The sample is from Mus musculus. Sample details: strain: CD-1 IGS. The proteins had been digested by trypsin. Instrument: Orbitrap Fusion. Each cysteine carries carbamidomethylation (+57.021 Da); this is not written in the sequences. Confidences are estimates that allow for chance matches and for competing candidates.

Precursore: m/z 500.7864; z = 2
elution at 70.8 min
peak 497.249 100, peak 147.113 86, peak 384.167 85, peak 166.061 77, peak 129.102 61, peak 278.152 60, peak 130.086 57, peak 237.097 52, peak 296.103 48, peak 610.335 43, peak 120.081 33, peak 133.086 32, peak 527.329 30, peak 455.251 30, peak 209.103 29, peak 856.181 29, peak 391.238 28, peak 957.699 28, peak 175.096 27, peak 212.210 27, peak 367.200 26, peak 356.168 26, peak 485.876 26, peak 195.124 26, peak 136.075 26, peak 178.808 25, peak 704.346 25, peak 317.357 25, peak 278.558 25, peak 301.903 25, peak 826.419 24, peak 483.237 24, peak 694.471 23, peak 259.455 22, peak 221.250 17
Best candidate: [Formyl]-HAFLILMK - 90%
Mods: formylation on the N-terminus; Elemental formula: C48H77N11O10S; Theoretical neutral mass: 999.5576 Da; Matched intensity: 56%; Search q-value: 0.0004; Neutral mass: 999.558 Da
Fragment annotation:
- y1, 147.11
- y2, 278.15
- y3, 391.24
- b1, 166.06
- b2, 237.10
- b3, 384.17
- b4, 497.25
- b5, 610.34
- y1-H2O, 129.10
- y1-NH3, 130.09
- a2, 209.10
- a3, 356.17
- imm(F), 120.08